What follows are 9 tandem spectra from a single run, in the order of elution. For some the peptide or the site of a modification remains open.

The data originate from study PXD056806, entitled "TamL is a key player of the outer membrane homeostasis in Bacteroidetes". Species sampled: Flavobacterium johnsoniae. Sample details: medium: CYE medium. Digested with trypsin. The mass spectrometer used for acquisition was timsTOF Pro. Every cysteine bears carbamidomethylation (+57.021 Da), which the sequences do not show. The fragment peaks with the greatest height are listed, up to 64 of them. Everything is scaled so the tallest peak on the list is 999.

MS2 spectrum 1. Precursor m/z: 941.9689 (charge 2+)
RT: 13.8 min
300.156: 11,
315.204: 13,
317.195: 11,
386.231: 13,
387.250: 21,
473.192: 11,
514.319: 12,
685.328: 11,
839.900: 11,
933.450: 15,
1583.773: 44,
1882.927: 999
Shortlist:
* IADANEAAAQREEQAPAK (60%)
Measured neutral mass: 1881.923 Da
Labelled peaks: 315.204 y3, 1583.773 y15, 300.156 b3, 685.328 b7, 933.450 p-NH3^2, 1882.927 p

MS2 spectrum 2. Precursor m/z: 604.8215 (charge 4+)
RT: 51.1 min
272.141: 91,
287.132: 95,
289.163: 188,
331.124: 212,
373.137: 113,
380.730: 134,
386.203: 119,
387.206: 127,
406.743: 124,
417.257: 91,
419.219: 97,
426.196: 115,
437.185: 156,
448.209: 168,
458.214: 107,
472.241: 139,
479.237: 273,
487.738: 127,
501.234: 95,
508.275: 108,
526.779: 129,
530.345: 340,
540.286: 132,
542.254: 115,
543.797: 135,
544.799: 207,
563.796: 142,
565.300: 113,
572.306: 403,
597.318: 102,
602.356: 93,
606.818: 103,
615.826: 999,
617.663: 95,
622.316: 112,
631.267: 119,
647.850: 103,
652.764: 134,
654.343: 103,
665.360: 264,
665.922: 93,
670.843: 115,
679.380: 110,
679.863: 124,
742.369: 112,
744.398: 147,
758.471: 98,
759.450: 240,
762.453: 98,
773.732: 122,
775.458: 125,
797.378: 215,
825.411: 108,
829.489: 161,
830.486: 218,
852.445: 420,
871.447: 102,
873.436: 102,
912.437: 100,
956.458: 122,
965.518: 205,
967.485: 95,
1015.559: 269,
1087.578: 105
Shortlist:
* VSIDKDNTTIVSGAGEADIIKNR (99%)
Matched intensity: 45%
Bonds covered: 11 of 22
From protein: Chaperonin GroEL (groEL, A5FIV1)
Measured neutral mass: 2415.257 Da
Labelled peaks: 289.163 y2, 417.257 y3, 530.345 y4, 829.489 y7, 1015.559 y9, 508.275 y9^2, 543.797 y10^2, 572.306 y11^2, 615.826 y12^2, 665.360 y13^2, 873.436 b8, 487.738 b9^2, 1087.578 b10, 272.141 y2-NH3, 563.796 y11-NH3^2, 606.818 y12-H2O^2, 871.447 y17-NH3^2, 956.458 b9-H2O, 479.237 b9-NH3^2, 331.124 internal DNT, 373.137 internal GEAD, 472.241 internal IDKD

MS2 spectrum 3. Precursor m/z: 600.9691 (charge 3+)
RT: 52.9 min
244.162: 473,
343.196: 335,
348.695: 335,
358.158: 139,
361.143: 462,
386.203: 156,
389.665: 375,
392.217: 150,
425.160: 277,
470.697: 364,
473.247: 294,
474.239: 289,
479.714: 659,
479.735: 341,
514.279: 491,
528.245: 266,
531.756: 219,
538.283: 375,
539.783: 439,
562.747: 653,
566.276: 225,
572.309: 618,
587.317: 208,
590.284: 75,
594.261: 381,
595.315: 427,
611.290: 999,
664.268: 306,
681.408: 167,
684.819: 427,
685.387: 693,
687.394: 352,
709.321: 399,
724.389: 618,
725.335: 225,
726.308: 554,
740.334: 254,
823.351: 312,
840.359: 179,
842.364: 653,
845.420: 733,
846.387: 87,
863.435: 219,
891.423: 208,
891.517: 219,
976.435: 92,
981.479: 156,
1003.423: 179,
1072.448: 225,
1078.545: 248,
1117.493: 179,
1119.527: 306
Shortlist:
* QRDYYNYIIEAQPK (90%)
Matched intensity: 21%
Bonds covered: 6 of 13
From protein: CoA-binding domain-containing protein (SAMN05444388_103353, A0A1M5L646)
Measured neutral mass: 1799.885 Da
Labelled peaks: 244.162 y2, 572.309 y5, 685.387 y6, 343.196 y6^2, 538.283 y9^2, 726.308 b5, 840.359 b6, 1003.423 b7, 823.351 b6-NH3

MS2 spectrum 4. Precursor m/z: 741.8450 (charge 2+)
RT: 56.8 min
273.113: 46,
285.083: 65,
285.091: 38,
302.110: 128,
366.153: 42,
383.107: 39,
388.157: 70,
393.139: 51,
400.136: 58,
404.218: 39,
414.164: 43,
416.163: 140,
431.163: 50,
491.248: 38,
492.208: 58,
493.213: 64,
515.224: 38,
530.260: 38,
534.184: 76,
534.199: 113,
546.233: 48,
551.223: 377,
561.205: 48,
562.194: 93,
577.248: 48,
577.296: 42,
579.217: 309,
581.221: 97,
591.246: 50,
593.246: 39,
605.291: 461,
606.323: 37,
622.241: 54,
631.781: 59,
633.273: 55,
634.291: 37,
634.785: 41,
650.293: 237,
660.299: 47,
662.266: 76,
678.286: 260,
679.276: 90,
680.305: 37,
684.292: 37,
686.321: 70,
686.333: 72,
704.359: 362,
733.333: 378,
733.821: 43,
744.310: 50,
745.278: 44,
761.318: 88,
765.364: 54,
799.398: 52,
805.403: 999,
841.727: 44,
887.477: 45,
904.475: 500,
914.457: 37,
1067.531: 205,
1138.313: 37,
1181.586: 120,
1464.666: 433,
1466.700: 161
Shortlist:
* WDLVEKDTM[Oxidation]SSR (60%)
Measured neutral mass: 1481.675 Da
Labelled peaks: 1181.586 y10, 302.110 b2, 733.333 p-NH3^2

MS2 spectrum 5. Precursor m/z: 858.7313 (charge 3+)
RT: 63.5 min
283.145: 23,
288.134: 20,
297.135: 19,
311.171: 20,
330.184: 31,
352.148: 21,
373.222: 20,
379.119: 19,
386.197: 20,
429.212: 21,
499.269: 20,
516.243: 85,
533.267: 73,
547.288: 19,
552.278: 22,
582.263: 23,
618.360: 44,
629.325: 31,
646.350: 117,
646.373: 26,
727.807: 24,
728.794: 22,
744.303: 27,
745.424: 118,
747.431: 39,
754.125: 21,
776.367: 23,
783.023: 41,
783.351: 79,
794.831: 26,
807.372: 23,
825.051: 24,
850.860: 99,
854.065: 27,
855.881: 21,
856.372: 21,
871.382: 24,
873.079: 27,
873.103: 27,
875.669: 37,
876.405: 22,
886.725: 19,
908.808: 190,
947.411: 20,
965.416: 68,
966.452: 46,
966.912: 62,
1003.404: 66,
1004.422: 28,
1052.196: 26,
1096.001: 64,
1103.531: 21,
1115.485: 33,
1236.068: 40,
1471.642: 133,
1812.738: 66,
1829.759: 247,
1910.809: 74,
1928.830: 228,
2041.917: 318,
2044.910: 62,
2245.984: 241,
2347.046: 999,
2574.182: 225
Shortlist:
* NITGFIVENDPSNGISMNEEEHK (90%)
Matched intensity: 71%
Bonds covered: 9 of 22
Measured neutral mass: 2573.172 Da
Labelled peaks: 1003.404 y8, 1471.642 y13, 850.860 y15^2, 1829.759 y16, 1928.830 y17, 2041.917 y18, 2245.984 y20, 2347.046 y21, 783.023 y21^3, 386.197 b4, 533.267 b5, 646.350 b6, 745.424 b7, 1103.531 b10, 727.807 y13-NH3^2, 1812.738 y16-NH3, 1910.809 y17-H2O, 311.171 b3-H2O, 516.243 b5-NH3, 629.325 b6-NH3, 618.360 a6, 2574.182 p, 783.351 y21^3+i

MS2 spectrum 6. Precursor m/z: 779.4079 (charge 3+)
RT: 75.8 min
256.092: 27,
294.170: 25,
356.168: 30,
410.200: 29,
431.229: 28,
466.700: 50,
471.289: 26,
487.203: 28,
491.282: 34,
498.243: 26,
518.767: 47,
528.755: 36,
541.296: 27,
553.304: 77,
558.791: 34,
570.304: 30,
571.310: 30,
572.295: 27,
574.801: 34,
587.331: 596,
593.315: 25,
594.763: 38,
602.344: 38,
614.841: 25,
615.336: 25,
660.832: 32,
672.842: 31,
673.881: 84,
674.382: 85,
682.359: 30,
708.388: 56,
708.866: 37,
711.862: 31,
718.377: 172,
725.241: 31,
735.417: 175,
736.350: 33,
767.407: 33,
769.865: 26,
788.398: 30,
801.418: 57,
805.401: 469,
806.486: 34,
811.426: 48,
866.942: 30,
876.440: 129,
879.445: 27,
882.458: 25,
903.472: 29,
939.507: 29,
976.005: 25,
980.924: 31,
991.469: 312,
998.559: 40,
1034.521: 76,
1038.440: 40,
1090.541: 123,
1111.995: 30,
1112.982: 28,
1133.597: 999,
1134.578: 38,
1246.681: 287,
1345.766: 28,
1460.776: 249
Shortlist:
* GITNLHVPSDVIVDASMPAMIR (90%)
Matched intensity: 71%
Bonds covered: 10 of 21
Measured neutral mass: 2335.202 Da
Labelled peaks: 587.331 y5, 294.170 y5^2, 718.377 y6, 805.401 y7, 876.440 y8, 991.469 y9, 1090.541 y10, 801.418 y15^2, 976.005 y18^2, 735.417 b7, 1034.521 b10, 1133.597 b11, 1246.681 b12, 1345.766 b13, 1460.776 b14, 570.304 y5-NH3, 593.315 y11-H2O^2, 558.791 b11-NH3^2, 614.841 b12-H2O^2, 615.336 b12-NH3^2, 866.942 b17-NH3^2

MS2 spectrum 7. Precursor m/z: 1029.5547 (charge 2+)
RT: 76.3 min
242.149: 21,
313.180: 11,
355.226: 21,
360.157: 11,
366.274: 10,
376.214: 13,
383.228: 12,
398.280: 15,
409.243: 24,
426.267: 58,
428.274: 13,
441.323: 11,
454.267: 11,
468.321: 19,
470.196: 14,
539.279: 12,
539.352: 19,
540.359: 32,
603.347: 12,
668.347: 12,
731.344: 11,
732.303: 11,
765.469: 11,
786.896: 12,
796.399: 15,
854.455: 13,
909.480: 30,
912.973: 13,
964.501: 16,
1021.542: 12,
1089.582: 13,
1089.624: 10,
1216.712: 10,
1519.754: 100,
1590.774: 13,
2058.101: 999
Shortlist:
* LQLLAPFDAWDGKNITGAK (90%)
Matched intensity: 76%
Bonds covered: 6 of 18
Measured neutral mass: 2057.095 Da
Labelled peaks: 376.214 y4, 603.347 y6, 1089.582 y10, 1519.754 y14, 1590.774 y15, 242.149 b2, 468.321 b4, 539.352 b5, 786.896 y15-H2O^2, 964.501 y18-NH3^2, 765.469 b7-H2O, 2058.101 p

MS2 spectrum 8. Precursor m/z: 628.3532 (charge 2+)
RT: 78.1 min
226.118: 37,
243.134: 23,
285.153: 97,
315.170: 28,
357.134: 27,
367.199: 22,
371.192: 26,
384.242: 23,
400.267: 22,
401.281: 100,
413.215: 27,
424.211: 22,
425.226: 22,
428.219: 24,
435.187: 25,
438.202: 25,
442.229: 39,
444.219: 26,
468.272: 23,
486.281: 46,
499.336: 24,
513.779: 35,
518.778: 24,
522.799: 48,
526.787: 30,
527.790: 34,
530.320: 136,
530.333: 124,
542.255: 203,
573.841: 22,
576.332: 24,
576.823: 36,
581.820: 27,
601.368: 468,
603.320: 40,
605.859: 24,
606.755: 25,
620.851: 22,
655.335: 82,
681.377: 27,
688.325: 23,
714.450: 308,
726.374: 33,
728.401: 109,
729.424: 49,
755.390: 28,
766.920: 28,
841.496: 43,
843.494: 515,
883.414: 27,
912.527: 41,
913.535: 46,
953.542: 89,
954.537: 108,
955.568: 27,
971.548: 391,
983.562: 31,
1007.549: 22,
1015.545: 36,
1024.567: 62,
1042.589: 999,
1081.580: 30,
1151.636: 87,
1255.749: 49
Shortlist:
* NVAQEIAELIR (99%)
Matched intensity: 71%
Bonds covered: 8 of 10
From protein: Glucosamine-6-phosphate deaminase (nagB, A0A1M5J3R6)
Measured neutral mass: 1254.692 Da
Labelled peaks: 401.281 y3, 530.333 y4, 601.368 y5, 714.450 y6, 843.494 y7, 971.548 y8, 486.281 y8^2, 1042.589 y9, 285.153 b3, 413.215 b4, 542.255 b5, 655.335 b6, 726.374 b7, 1081.580 b10, 953.542 y8-H2O, 954.537 y8-NH3, 1024.567 y9-H2O, 243.134 internal EI, 371.192 internal QEI, 442.229 internal AQEI
Probable co-eluting peptide: RLDFPVLAAPAVTFGDITEVPKR, charge 4, m/z 628.85; its peaks: 400.267 y3, 499.336 y4, 729.424 y6, 841.496 b7, 912.527 b8, 983.562 b9

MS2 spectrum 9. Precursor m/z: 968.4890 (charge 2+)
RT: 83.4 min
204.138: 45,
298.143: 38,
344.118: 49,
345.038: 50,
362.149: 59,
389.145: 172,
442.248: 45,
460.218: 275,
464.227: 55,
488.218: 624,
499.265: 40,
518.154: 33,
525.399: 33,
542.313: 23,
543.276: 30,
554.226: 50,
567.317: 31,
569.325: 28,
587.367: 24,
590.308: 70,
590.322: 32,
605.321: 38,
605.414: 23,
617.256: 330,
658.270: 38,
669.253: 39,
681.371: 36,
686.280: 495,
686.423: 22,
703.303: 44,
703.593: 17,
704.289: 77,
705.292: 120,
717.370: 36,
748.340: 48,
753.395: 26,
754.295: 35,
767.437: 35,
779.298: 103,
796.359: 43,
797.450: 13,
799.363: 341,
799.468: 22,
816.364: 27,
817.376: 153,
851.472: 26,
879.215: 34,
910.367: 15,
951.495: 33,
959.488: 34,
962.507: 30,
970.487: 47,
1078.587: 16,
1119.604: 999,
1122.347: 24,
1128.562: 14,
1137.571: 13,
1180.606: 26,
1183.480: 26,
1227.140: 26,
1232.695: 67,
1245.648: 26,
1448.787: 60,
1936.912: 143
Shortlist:
* [Gln->pyro-Glu]-QYNVESIPATFILDASGK (90%)
Matched intensity: 67%
Bonds covered: 7 of 17
Measured neutral mass: 1934.963 Da
Labelled peaks: 204.138 y2, 590.308 y6, 1119.604 y11, 1232.695 y12, 1448.787 y14, 389.145 b3, 488.218 b4, 617.256 b5, 704.289 b6, 817.376 b7, 686.280 b6-H2O, 799.363 b7-H2O, 460.218 a4, 959.488 p-H2O^2